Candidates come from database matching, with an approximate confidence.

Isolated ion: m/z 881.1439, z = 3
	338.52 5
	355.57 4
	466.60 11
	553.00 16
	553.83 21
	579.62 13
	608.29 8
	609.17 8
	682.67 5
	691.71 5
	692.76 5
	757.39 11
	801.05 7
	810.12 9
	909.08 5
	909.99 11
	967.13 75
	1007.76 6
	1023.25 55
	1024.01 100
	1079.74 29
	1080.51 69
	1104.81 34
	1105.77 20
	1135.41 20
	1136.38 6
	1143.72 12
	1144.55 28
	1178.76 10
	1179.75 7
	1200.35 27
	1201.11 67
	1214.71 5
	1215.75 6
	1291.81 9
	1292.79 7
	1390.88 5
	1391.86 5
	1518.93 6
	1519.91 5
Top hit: QILQILDQDELVQPPLDKFPYK as its M+1 isotope [45%] / QILQILDQDELVQ[Deamidated]PPLDKFPYK [25%] / QILQILDQ[Deamidated]DELVQPPLDKFPYK [5%] / Q[Deamidated]ILQILDQDELVQPPLDKFPYK [5%] / another sequence or form [20%]
Protein match: SWI/SNF global transcription activator complex subunit SWP82 (SWP82, P43554)
Protein positions: 45-66
Observed mass: 2640.410 Da (M+1 peak)
Peaks accounted for for the leading candidate:
553.00 → y9++
909.08 → y15++
1007.76 → y8+
1023.25 → y17++
1079.74 → y18++
1104.81 → y9+
1105.77 → y9+ M+1
1143.72 → y19++
1178.76 → b10-H2O+
1179.75 → b10-H2O+ M+1
1200.35 → y20++
1214.71 → y10-H2O+
1215.75 → y10-NH3+
1291.81 → b11-H2O+
1292.79 → b11-H2O+ M+1
1390.88 → b12-H2O+
1391.86 → b12-NH3+
1518.93 → b13-H2O+
1519.91 → b13-H2O+ M+1

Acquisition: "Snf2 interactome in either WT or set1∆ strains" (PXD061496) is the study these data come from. The biological source of the sample is Saccharomyces cerevisiae. The sample: material: Snf2-GFP affinity purification; extract: GFP nanobody pull-down, in-gel trypsin digest. The proteins had been digested by trypsin. Instrument used: Orbitrap Fusion. Fragment masses are of low resolution, good to about 0.5 m/z.